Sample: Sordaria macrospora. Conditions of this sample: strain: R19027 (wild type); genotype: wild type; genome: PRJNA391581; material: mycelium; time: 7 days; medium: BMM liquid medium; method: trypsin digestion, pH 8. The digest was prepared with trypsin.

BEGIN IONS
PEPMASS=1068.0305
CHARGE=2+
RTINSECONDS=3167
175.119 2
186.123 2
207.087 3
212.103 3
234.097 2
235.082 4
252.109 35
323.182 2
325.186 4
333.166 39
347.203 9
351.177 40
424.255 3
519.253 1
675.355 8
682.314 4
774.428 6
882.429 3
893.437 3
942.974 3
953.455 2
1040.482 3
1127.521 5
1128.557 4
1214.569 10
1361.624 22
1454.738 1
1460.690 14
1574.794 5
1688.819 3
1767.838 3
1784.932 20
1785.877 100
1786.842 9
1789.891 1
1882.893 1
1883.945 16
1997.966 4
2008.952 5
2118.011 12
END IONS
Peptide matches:
* HNVPNIVFSSSATVYGDATR (secure, 99%)
Mods: none
Share of listed intensity explained: 59%
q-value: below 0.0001
Taxon: Sordaria macrospora
Neutral mass: 2134.046 Da
Order taken from the database: P4-I6, T13-V14, G16-D17, A18-T19
Ions assigned: 175.119 -> y1, 212.103 -> PN internal, 234.097 -> b2-H2O, 235.082 -> b2-NH3, 252.109 -> b2, 323.182 -> a3, 325.186 -> PNI internal, 333.166 -> b3-H2O, 347.203 -> y3, 351.177 -> b3, 424.255 -> VPNI internal, 519.253 -> y5, 675.355 -> b6, 682.314 -> y6, 774.428 -> b7, 882.429 -> y8, 953.455 -> y9, 1040.482 -> y10, 1127.521 -> y11, 1214.569 -> y12, 1361.624 -> y13, 1460.690 -> y14, 1767.838 -> y17-NH3, 1883.945 -> y18, 1997.966 -> y19